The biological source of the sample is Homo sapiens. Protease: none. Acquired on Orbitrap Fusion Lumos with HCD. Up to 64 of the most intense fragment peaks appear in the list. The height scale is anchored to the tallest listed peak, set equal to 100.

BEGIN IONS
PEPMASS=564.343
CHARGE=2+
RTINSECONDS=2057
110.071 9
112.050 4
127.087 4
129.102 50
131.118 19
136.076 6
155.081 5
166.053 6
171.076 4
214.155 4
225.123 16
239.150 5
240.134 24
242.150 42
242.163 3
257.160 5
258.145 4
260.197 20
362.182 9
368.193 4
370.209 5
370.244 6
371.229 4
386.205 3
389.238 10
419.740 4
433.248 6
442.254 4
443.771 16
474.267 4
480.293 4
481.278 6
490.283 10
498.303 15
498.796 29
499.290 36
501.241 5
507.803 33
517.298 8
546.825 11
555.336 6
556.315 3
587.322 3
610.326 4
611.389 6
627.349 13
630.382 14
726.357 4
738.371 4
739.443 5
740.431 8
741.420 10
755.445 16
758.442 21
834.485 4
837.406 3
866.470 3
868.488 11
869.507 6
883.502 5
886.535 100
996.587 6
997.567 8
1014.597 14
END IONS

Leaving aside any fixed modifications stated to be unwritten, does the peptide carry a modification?
Nope.

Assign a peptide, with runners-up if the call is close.
* IQKQLQEKI	99%

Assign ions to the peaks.
y7 886.535, b2 242.150, y4-H2O 499.290, y8++ 507.803, b8++ 498.796, internal-EK-H2O 240.134, y6 758.442, y2 260.197, b2-NH3 225.123, y7++ 443.771, b4 498.303, y8 1014.597, y5 630.382, b7 868.488, y3 389.238, y6-NH3 741.420, b8-NH3++ 490.283, y4 517.298, y6-H2O 740.431, y8-NH3 997.567, b4-NH3 481.278, y7-NH3 869.507, precursor-H2O++ 555.336, b3 370.244, b8 996.587, b5 611.389, b6 739.443, internal-QLQ 370.209, internal-QK 257.160, b4-H2O 480.293, internal-QEK-H2O 368.193, y3-H2O 371.229, internal-EK 258.145, a2 214.155, internal-QEK 386.205

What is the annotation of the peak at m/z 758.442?
What appears at m/z 758.442 is y6, namely the last 6 residues (QLQEKI), charge 1+.

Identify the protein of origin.
Integrin alpha-D (ITGAD, Q13349), residues 324 to 332.

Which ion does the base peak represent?
m/z 886.535 represents y7, namely the last 7 residues (KQLQEKI), charge 1+.

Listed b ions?
b2, b3, b4, b5, b6, b7 and b8.